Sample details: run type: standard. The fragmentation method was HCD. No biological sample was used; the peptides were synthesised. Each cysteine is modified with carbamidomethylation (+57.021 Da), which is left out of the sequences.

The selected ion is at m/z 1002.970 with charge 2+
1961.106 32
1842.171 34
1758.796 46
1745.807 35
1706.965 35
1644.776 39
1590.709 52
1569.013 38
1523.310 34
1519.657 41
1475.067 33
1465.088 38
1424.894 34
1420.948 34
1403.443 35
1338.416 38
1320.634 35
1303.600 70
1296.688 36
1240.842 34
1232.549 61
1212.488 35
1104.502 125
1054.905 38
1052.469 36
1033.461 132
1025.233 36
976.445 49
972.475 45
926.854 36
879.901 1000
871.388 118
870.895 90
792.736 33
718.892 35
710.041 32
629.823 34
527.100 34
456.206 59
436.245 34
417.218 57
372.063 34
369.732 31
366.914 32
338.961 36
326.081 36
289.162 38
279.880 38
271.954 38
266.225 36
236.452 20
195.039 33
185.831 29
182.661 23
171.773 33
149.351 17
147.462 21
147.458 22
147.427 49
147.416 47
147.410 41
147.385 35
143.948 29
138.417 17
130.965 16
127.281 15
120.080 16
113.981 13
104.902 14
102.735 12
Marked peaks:
y2	289.16
y3	417.22
y9	976.45
y10	1033.46
y11	1104.50
y12	1232.55
y13	1303.60
y15	1519.66
y16	1590.71
y18	1758.80
y18 2+	879.90
b10	972.48
y18-H2O 2+	870.90
y18-NH3 2+	871.39
internal PAATD	456.21
immonium F	120.08
Sequence: FVPAATDAQAGGDNSSVQNR
Confidence: secure, 99%
Modified residues: none; Theoretical neutral mass: 2003.9297 Da; Matched intensity: 54%; Cleavages seen: 10 of 19; Precursor neutral mass: 2003.925 Da